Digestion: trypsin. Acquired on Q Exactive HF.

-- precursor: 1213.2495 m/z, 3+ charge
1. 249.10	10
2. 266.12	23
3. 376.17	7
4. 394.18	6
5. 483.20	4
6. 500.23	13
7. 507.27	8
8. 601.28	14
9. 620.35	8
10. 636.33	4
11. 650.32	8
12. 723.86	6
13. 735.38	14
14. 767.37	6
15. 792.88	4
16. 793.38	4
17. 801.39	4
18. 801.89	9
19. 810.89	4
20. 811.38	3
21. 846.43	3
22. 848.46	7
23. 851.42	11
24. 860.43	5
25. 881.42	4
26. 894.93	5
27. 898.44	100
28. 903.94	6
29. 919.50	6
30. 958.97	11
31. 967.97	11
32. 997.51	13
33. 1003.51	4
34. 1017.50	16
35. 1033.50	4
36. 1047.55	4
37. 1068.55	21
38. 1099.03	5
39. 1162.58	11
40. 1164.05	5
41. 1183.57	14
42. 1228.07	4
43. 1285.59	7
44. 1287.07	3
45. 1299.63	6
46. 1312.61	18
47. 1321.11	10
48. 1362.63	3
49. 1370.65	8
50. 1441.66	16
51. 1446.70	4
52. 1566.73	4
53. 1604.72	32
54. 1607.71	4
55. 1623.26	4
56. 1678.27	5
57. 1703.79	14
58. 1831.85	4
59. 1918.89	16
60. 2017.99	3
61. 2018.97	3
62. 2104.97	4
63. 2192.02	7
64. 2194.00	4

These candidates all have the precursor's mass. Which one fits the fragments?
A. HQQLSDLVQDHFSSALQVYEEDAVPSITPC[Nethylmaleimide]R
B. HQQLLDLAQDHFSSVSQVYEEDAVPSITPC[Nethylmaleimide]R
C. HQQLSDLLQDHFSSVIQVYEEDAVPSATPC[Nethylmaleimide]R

B, HQQLLDLAQDHFSSVSQVYEEDAVPSITPC[Nethylmaleimide]R.

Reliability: 0.99
Ion assignments: 249.10 = b2-NH3+; 266.12 = b2+; 376.17 = b3-H2O+; 394.18 = b3+; 483.20 = y3-NH3+; 500.23 = y3+; 507.27 = b4+; 601.28 = y4+; 620.35 = b5+; 650.32 = b11++; 723.86 = b12++; 735.38 = b6+; 767.37 = b13++; 801.39 = y6+; 801.89 = b14-H2O++; 810.89 = b14++; 848.46 = b7+; 851.42 = b15-H2O++; 860.43 = b15++; 881.42 = y7-NH3+; 894.93 = b16-H2O++; 898.44 = y7+; 903.94 = b16++; 919.50 = b8+; 958.97 = b17-H2O++; 967.97 = b17++; 997.51 = y8+; 1017.50 = b18++; 1047.55 = b9+; 1068.55 = y9+; 1099.03 = b19++; 1162.58 = b10+; 1183.57 = y10+; 1228.07 = b21++; 1285.59 = b22++; 1299.63 = b11+; 1312.61 = y11+; 1321.11 = b23++; 1370.65 = b24++; 1441.66 = y12+; 1446.70 = b12+; 1604.72 = y13+; 1703.79 = y14+; 1831.85 = y15+; 1918.89 = y16+; 2104.97 = y18+; 2192.02 = y19+